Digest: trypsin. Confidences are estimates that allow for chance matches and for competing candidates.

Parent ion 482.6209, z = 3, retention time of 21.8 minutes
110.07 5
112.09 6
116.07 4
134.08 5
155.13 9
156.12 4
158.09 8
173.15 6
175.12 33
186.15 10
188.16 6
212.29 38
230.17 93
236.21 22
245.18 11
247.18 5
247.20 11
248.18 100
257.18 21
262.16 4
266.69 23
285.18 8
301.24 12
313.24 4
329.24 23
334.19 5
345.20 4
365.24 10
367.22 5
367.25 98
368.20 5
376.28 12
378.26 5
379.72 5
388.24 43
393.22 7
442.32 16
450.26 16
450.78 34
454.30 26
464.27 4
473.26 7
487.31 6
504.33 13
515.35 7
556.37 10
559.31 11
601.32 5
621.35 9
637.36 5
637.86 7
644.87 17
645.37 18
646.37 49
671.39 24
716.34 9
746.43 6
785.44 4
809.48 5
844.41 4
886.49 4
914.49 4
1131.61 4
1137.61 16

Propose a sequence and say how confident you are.
1) (+229.16)-VLNDNEK(+229.16)R	99%

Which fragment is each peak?
m/z 175.12: y(1)
m/z 266.69: y(2)^2+
m/z 388.24: y(4)^2+
m/z 559.31: y(7)^2+
m/z 329.24: b(1)
m/z 442.32: b(2)
m/z 556.37: b(3)
m/z 671.39: b(4)
m/z 785.44: b(5)
m/z 914.49: b(6)
m/z 158.09: y(1)-17
m/z 515.35: y(2)-17
m/z 379.72: y(4)-17^2+
m/z 301.24: a(1)
m/z 886.49: a(6)
m/z 112.09: immonium R-17
m/z 230.17: tag ion

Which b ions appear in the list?
b1, b2, b3, b4, b5 and b6.

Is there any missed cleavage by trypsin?
1 found, after K7.

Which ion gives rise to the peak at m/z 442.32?
m/z 442.32: b(2), the first 2 residues (VL), charge 1+.

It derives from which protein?
ATP-dependent zinc metalloprotease FtsH (ftsH, Q31NM5), residues 421 to 428 (other genes whose proteins hold it: 1).